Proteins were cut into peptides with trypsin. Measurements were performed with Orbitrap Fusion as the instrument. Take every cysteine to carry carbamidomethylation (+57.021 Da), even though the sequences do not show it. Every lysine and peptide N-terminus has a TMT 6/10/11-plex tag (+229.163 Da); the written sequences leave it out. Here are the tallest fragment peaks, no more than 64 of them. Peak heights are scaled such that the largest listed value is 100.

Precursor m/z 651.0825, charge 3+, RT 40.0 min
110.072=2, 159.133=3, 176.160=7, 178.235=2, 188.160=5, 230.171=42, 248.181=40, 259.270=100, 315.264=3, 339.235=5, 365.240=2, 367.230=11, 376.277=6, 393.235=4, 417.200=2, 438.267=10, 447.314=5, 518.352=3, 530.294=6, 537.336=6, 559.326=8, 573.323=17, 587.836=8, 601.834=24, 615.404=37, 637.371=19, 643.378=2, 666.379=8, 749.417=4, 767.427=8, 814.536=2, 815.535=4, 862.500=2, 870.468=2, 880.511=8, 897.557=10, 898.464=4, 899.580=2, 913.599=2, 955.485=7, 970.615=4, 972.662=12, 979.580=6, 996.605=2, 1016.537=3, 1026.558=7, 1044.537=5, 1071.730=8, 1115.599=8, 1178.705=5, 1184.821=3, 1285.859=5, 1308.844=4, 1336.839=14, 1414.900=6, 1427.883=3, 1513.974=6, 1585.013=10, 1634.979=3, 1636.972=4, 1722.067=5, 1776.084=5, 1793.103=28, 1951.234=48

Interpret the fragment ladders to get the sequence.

The precursor ion at m/z 651.0825 carries charge 3+, so its neutral mass is 1950.226 Da.

y ions: C-terminus first, starting mass water plus a proton (19.018):
y1 376.277: +357.259 = K(+229.16)
y2 447.314: +71.037 = A
y3 518.352: +71.038 = A
y4 615.404: +97.052 = P
y5 972.662: +357.258 = K(+229.16)
y6 1071.730: +99.068 = V
y7 1184.821: +113.091 = L/I
y8 1285.859: +101.038 = T
y9 1414.900: +129.041 = E
y10 1513.974: +99.074 = V
y11 1585.013: +71.039 = A
Step from the last y ion to MH+: 366.22 = H with the terminal +229.16

b ladder, starting at 1.007 for a proton, read from the N-terminus:
b1 367.230: +366.223 = H with the terminal +229.16
b2 438.267: +71.037 = A
b3 537.336: +99.069 = V
b4 666.379: +129.043 = E
b5 767.427: +101.048 = T
b6 880.511: +113.084 = L/I
b7 979.580: +99.069 = V
b8 1336.839: +357.259 = K(+229.16)

The peptide matched here is HAVETIVKPAAK; its mass is calculated as 1950.223 Da. Telling L from I takes more than these masses.

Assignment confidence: 99%
Ion assignments: Imm-H = 110.072; intact tag = 230.171; a1 = 339.235; b1 = 367.230; y1 = 376.277; b2 = 438.267; y2 = 447.314; y3 = 518.352; b3 = 537.336; y4 = 615.404; b4 = 666.379; b5-H2O = 749.417; b5 = 767.427; b6-H2O = 862.500; b6 = 880.511; y5 = 972.662; b7 = 979.580; y6 = 1071.730; y7 = 1184.821; y8 = 1285.859; a8 = 1308.844; b8 = 1336.839; y9 = 1414.900; y10 = 1513.974; y11 = 1585.013; p = 1951.234